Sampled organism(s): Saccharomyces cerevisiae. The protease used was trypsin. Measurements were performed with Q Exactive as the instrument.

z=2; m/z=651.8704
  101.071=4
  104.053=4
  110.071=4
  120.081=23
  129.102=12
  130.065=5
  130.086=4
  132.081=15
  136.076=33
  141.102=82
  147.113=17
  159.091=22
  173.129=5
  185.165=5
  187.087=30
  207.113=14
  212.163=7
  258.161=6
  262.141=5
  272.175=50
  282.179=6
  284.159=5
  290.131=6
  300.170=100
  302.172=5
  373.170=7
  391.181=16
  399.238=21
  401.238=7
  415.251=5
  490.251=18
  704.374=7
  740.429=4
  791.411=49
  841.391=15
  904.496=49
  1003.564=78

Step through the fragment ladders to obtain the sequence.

Precursor m/z = 651.8704, charge = 2+, neutral mass = 1301.726 Da.

The y series is read from the C-terminus and starts from water plus a proton (19.018):
y1 147.113: +128.095 = K
y2 262.141: +115.028 = D
y3 391.181: +129.040 = E
y4 490.251: +99.070 = V
y6 704.374: +214.123 = tentatively L/I + T, order unknown
y7 791.411: +87.037 = S
y8 904.496: +113.085 = L/I
y9 1003.564: +99.068 = V
From the final y ion to the whole peptide (MH+): 299.17 = tentatively L/I + W, order unknown

b-ion ladder, read starting at the N-terminus, from a single proton (1.007):
b2 300.170: +299.163 = tentatively L/I + W, order unknown
b3 399.238: +99.068 = V

That gives {299.163}VLS{214.123}VEDK; these steps do not settle the rest. I and L are not distinguished.

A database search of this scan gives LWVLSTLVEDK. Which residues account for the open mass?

The gap of 299.163 is LW, calculated 299.163.
The gap of 214.123 is TL, calculated 214.132.
The peptide's calculated mass is 1301.723 Da.

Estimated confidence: 99%
Identified fragments: 147.113 y1, 262.141 y2, 391.181 y3, 490.251 y4, 302.172 y5(2+), 704.374 y6, 791.411 y7, 904.496 y8, 1003.564 y9, 300.170 b2, 399.238 b3, 129.102 y1-H2O, 130.086 y1-NH3, 373.170 y3-H2O, 272.175 a2, 401.238 int(VLST), 415.251 int(LSTL), 159.091 immonium W